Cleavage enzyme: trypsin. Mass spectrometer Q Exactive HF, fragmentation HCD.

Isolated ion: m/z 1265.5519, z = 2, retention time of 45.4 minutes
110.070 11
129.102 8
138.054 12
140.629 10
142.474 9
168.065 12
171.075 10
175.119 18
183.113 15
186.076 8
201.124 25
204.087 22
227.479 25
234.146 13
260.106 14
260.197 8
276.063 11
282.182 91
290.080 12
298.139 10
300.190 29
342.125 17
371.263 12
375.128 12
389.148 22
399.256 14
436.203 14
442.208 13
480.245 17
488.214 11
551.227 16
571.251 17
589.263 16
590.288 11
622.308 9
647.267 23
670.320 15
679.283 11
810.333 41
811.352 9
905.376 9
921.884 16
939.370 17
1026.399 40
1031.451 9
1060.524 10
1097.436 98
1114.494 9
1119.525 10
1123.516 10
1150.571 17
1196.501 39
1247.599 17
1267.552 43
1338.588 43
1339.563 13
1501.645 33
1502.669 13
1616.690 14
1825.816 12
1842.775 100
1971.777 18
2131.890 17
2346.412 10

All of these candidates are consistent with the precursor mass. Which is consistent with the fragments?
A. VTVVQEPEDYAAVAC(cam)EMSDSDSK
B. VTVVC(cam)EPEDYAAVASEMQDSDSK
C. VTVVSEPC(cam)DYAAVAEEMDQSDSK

(B)

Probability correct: 0.99
Fragment assignments: y1-H2O 129.102, b2-H2O 183.113, b2 201.124, y2 234.146, int. VC(cam) 260.106, b3-H2O 282.182, int. C(cam)E 290.080, b3 300.190, a4 371.263, int. VC(cam)E 389.148, b4 399.256, y4 436.203, int. VVC(cam)E 488.214, y5 551.227, int. PEDYAA 647.267, b6-H2O 670.320, y6 679.283, y7 810.333, y17²⁺ 921.884, y8 939.370, y9 1026.399, y10 1097.436, y11 1196.501, y12 1267.552, y13 1338.588, y14 1501.645, y15 1616.690, y17 1842.775, y18 1971.777